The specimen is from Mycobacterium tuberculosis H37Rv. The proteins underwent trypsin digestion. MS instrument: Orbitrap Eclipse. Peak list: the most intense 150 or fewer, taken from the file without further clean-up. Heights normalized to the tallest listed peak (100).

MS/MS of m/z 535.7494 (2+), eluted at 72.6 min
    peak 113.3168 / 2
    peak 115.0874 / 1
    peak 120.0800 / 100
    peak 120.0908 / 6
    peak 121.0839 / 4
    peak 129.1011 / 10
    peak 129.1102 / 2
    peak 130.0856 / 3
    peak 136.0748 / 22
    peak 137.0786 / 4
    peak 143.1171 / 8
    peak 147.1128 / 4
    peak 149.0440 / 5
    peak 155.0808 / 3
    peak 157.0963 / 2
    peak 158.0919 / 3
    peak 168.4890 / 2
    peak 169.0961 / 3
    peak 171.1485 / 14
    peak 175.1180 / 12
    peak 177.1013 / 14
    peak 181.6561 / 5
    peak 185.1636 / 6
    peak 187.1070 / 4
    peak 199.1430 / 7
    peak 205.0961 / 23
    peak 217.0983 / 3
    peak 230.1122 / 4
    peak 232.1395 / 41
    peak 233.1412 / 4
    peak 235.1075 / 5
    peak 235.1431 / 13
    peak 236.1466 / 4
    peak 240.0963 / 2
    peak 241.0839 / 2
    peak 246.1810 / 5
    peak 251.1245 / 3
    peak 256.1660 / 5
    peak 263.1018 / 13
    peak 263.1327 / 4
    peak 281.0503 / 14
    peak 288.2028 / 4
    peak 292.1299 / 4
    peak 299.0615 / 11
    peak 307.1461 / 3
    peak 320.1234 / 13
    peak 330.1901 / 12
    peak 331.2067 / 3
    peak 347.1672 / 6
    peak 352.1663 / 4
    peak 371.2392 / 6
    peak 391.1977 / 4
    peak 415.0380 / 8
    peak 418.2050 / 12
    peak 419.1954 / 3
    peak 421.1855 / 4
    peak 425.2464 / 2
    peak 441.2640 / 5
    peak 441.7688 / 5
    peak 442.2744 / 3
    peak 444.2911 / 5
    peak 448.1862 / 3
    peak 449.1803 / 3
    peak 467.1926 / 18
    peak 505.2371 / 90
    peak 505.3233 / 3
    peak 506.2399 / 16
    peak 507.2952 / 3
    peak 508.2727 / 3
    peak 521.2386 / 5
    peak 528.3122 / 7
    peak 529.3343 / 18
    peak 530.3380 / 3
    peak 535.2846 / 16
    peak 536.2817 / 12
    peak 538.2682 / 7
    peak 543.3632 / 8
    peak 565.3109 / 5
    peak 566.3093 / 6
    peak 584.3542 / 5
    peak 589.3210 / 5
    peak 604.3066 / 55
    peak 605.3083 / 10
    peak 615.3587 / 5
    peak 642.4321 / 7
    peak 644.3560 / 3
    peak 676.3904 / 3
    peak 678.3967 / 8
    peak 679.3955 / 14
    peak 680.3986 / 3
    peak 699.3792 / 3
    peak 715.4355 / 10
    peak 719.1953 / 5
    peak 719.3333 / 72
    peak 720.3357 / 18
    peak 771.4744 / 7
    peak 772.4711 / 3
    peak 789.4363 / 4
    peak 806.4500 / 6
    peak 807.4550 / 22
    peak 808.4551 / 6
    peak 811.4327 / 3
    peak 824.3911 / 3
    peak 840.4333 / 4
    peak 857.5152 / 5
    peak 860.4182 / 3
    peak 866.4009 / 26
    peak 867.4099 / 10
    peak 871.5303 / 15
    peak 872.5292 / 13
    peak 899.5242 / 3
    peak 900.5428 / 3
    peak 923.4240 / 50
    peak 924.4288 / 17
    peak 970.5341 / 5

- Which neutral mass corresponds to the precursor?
  1069.484 Da, obtained as 2 × (m/z − 1.00728).

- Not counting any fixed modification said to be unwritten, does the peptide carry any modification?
  No, none.

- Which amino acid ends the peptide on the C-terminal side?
  Arginine, written R.

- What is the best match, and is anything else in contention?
  FGFDVSADGR, probability 0.99

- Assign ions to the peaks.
  m/z 120.0800: imm(F)
m/z 505.2371: y5
m/z 719.3333: y7
m/z 604.3066: y6
m/z 923.4240: y9
m/z 232.1395: y2
m/z 866.4009: y8
m/z 205.0961: b2
m/z 467.1926: b4
m/z 720.3357: y7 isotope
m/z 924.4288: y9 isotope
m/z 506.2399: y5 isotope
m/z 177.1013: a2
m/z 320.1234: GFD internal
m/z 263.1018: FD internal
m/z 418.2050: y4
m/z 175.1180: y1
m/z 867.4099: y8 isotope
m/z 605.3083: y6 isotope
m/z 347.1672: y3
m/z 235.1075: FD-CO internal
m/z 352.1663: b3
m/z 121.0839: imm(F) isotope
m/z 233.1412: y2 isotope
m/z 187.1070: VS internal
m/z 419.1954: GFDV internal
m/z 158.0919: y1-NH3
m/z 169.0961: VS-H2O internal
m/z 449.1803: b4-H2O
Probably co-isolated: VYQINYLR [z=2] - y2 288.2028, b3 391.1977, y4 565.3109, y5 678.3967, y6 806.4500